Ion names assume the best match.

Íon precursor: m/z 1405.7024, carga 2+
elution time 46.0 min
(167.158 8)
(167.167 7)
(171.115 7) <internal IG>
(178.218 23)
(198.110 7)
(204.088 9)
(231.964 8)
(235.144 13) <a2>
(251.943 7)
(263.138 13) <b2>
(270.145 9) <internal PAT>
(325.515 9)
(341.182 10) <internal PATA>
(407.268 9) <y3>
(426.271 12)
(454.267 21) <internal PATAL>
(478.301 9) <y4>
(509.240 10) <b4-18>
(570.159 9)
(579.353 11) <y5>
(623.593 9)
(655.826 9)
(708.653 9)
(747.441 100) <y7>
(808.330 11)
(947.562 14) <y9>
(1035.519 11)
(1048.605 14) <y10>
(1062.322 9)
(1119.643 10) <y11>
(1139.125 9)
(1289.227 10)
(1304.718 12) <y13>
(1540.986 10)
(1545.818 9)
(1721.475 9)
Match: VYYTIGNNIYSM[+15.9949]AANATSLPATALFK (confidence 90%)
Modifications: oxidation on M12; Molecular formula: C128H196N30O39S; Monoisotopic mass: 2809.3997 Da; Mass error: -3.4 ppm; Explained intensity: 57%; Cleavages seen: 9 of 25; Protein match: Hypothetical lipoprotein (Fjoh_0092, A5FNU6); Position in protein: 273-298; Observed mass: 2809.390 Da

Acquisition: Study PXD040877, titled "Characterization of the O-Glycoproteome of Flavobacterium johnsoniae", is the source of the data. Biological source: Flavobacterium johnsoniae UW101. Sample conditions: strain: UW101; extract: SDS-PAGE gel bands, trypsin digest. The proteins had been digested by trypsin. Mass spectrometer: Orbitrap Fusion Lumos.